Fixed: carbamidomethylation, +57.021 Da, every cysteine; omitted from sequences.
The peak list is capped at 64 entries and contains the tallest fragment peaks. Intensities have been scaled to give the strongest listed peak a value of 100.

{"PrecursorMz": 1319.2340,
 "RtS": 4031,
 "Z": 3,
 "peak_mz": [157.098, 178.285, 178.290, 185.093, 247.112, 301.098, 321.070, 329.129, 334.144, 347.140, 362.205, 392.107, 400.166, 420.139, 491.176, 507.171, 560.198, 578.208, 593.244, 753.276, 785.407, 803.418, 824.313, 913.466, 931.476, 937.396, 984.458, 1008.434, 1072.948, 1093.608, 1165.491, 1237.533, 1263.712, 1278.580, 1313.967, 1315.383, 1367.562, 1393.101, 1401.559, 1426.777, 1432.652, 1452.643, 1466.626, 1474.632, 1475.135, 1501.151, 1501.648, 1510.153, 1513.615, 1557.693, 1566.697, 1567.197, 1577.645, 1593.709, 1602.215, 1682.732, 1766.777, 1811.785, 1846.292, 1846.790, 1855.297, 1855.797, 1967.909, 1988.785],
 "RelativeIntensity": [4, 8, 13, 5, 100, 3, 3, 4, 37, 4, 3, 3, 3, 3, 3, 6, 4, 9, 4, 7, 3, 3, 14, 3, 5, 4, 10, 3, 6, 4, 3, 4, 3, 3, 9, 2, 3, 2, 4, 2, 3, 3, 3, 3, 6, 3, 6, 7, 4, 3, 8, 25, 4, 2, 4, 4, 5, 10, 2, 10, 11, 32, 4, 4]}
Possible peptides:
#1 VSIDTSSLQYENDDLMRPDFNNDDYAIACCVSPM, fairly confident
PTMs: only the fixed ones; Formula: C165H251N43O62S4; Calculated mass: 3954.6693 Da; Share of listed intensity explained: 78%; Bond coverage: 14 of 33; From protein: Formate acetyltransferase 1 (pflB, P09373); Residues: 391-424; Observed mass: 3954.680 Da; Peptide ends: one end was not made by the enzyme
Peak identities: 157.10 SP-CO internal | 185.09 SP internal | 247.11 y2 | 321.07 CC internal | 329.13 CVS-H2O internal | 334.14 y3 | 347.14 CVS internal | 392.11 ACC internal | 420.14 CCV internal | 491.18 ACCV internal | 507.17 CCVS internal | 593.24 y5 | 753.28 y6 | 785.41 b8-H2O | 803.42 b8 | 824.31 y7 | 913.47 b9-H2O | 931.48 b9 | 937.40 y8 | 984.46 b17²⁺ | 1008.43 y9 | 1072.95 y18²⁺ | 1393.10 b24²⁺ | 1401.56 y12 | 1452.64 b13 | 1474.63 b25²⁺ | 1475.14 b25²⁺ 13C | 1501.15 b26-H2O²⁺ | 1501.65 b26-NH3²⁺ | 1510.15 b26²⁺ | 1557.69 b27-H2O²⁺ | 1566.70 b27²⁺ | 1567.20 b27²⁺ 13C | 1593.71 b28-NH3²⁺ | 1602.22 b28²⁺ | 1846.29 b32-H2O²⁺ | 1846.79 b32-NH3²⁺ | 1855.30 b32²⁺ | 1855.80 b32²⁺ 13C | 1967.91 b17 | 1988.79 y17

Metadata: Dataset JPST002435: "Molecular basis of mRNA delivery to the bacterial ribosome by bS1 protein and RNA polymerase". The sample under study is from Escherichia coli. Recorded for this sample: fraction: peptide SEC fraction 5. Protease used: trypsin. The measurements used Orbitrap Fusion Lumos as the mass spectrometer and HCD for fragmentation.